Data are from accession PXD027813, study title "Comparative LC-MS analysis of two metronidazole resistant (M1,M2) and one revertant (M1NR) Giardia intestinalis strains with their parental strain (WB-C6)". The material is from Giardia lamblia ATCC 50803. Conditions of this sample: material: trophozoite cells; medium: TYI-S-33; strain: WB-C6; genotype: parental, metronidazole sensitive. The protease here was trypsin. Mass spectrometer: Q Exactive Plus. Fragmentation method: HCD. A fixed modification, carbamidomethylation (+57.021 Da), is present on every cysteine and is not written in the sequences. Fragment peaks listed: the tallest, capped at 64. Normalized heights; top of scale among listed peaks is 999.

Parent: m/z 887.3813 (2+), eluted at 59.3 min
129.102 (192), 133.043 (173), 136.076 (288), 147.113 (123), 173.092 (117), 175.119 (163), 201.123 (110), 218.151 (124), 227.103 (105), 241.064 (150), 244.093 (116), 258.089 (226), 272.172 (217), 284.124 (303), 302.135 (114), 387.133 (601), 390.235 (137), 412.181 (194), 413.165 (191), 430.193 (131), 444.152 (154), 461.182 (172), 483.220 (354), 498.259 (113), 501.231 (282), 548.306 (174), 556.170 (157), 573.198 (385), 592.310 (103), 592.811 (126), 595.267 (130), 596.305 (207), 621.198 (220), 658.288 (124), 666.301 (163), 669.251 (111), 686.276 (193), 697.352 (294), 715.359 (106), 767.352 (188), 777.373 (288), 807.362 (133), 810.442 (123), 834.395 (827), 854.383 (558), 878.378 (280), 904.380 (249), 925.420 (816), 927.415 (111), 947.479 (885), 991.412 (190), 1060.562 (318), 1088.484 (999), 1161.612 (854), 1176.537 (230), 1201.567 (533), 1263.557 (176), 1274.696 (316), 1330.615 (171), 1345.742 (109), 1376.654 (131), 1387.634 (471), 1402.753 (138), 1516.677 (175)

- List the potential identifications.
  CPEGELYASTACYPR, 99%

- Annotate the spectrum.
  1088.484,y9
925.420,y8
387.133,b3
854.383,y7
1201.567,y10
1387.634,y12
573.198,b5
284.124,PEG internal
136.076,immonium Y
878.378,parent-H2O(2+)
258.089,b2
272.172,y2
686.276,b6
413.165,PEGE internal
767.352,y6
1516.677,y13
133.043,a1
1330.615,y11
175.119,y1
666.301,y5
444.152,b4
807.362,y14(2+)
595.267,y4
658.288,a6
227.103,PE internal
Further peaks fit a co-eluting peptide: ATEAGAITIIGGGDSATAAK (2+), giving y1 147.113, b2 173.092, y2 218.151, b3 302.135, y4 390.235, b5 430.193, b6 501.231, y6 548.306, b8 715.359, y9 777.373, y10 834.395, y11 947.479, y12 1060.562, y13 1161.612, y14 1274.696, y15 1345.742, y16 1402.753